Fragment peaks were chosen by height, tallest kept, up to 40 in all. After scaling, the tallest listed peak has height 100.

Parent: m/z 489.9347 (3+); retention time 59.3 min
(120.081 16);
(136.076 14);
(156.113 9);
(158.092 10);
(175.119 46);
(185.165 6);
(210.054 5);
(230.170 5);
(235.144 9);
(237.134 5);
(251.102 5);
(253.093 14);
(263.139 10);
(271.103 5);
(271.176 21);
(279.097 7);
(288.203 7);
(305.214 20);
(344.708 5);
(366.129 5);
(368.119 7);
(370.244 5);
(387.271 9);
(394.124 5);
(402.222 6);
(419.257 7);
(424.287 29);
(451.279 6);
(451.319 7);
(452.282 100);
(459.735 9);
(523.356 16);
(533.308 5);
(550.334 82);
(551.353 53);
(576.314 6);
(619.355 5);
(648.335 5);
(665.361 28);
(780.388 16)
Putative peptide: [TMTpro]-FVHDN[Deamidated]YVIR [99%]
Mods: a TMTpro tag on the N-terminus and deamidation on N5
Calculated mass: 1466.7843 Da
Precursor error: -1.3 ppm
Share of listed intensity explained: 89%
Bond coverage: 8 of 8
Taxon: Rattus norvegicus
Assignments:
(120.081 16) = imm F;
(136.076 14) = imm Y;
(156.113 9) = n/a;
(158.092 10) = y1-NH3+;
(175.119 46) = y1+;
(185.165 6) = n/a;
(210.054 5) = n/a;
(230.170 5) = n/a;
(235.144 9) = int YV-CO;
(237.134 5) = int VH;
(251.102 5) = int N[Deamidated]Y-CO;
(253.093 14) = int HD;
(263.139 10) = int YV;
(271.103 5) = n/a;
(271.176 21) = y2-NH3+;
(279.097 7) = int N[Deamidated]Y;
(288.203 7) = y2+;
(305.214 20) = whole tag;
(344.708 5) = b3++;
(366.129 5) = n/a;
(368.119 7) = int HDN[Deamidated];
(370.244 5) = y3-NH3+;
(387.271 9) = y3+;
(394.124 5) = int DN[Deamidated]Y;
(402.222 6) = b4++;
(419.257 7) = n/a;
(424.287 29) = a1+;
(451.279 6) = n/a;
(451.319 7) = n/a;
(452.282 100) = b1+;
(459.735 9) = b5++;
(523.356 16) = a2+;
(533.308 5) = y4-NH3+;
(550.334 82) = y4+;
(551.353 53) = b2+;
(576.314 6) = n/a;
(619.355 5) = n/a;
(648.335 5) = y5-NH3+;
(665.361 28) = y5+;
(780.388 16) = y6+

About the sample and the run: Material from Rattus norvegicus was analysed. Sample details: strain: Wistar (RjHan:WI), male; material: liver; fraction: 2. Digestion was done with trypsin. Instrument and fragmentation method: Q Exactive HF, HCD.